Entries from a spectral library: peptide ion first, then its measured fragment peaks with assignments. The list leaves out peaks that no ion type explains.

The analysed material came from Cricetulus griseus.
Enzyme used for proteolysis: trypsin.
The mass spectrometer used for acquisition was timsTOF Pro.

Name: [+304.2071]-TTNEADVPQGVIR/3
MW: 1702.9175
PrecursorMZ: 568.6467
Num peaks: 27
175.121 20 y1
271.176 3 y2-NH3
283.140 8 internal PQG
305.212 11 cleaved tag
378.268 4 a1
382.209 10 internal VPQG
406.264 20 b1
444.293 12 y4
479.315 3 a2
489.299 11 b2-H2O
495.292 3 internal PQGVI
507.309 18 b2
555.323 12 y5-NH3
572.350 27 y5
593.355 9 a3
603.338 3 b3-H2O
621.352 43 b3
652.379 13 y6-NH3
669.402 100 y6
722.400 8 a4
733.363 5 b4-NH3
750.393 26 b4
768.469 18 y7
883.501 18 y8
919.434 4 b6-NH3
936.459 18 b6
954.537 5 y9
Estimated confidence: 0.99

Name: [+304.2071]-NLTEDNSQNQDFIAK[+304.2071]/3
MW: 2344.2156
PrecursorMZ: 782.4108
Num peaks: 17
120.080 39 imm F
419.257 10 b1
451.320 33 y1
522.356 100 y2
532.340 31 b2
615.379 9 b3-H2O
633.386 32 b3
635.437 62 y3
762.427 44 b4
877.458 46 b5
897.533 31 y5
991.498 43 b6
1060.526 23 b7-H2O
1078.535 41 b7
1206.595 8 b8
1431.652 6 b10-NH3
1546.708 15 b11-NH3
Estimated confidence: 0.99

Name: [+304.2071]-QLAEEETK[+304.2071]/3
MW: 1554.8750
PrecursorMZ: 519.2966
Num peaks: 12
102.056 25 imm E
405.278 18 a1
433.274 100 b1
451.320 29 y1
546.356 65 b2
552.362 23 y2
589.396 9 a3
617.392 57 b3
681.405 18 y3
746.439 18 b4
875.470 4 b5
921.501 3 y5-H2O
Estimated confidence: 0.99